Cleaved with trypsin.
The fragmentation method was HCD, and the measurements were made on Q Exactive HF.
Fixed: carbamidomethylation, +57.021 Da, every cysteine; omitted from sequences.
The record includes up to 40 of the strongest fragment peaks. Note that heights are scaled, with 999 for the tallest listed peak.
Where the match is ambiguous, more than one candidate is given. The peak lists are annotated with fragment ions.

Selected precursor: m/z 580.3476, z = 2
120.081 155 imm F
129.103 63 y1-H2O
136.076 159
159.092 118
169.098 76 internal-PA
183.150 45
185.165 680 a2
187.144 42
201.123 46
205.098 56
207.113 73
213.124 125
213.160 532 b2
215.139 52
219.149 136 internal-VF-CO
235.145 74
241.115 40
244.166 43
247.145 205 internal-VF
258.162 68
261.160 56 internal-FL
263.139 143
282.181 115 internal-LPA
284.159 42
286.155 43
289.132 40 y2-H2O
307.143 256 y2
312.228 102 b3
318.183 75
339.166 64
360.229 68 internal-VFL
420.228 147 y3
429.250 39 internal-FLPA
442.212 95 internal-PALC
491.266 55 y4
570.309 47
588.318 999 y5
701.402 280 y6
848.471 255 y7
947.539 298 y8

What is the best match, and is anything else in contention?
LVVFLPALCK
Confidence: 99%

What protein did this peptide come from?
Large ribosomal subunit protein eL8A (RPL8A, P17076), residues 162 to 171 (not unique: other genes encoding it, 1).

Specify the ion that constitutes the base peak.
m/z 588.318: y5, the last 5 residues (PALCK), charge 1+.

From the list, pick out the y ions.
y2, y3, y4, y5, y6, y7 and y8.

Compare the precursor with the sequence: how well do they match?
With a calculated m/z of 580.3490, the error comes to -2.4 ppm.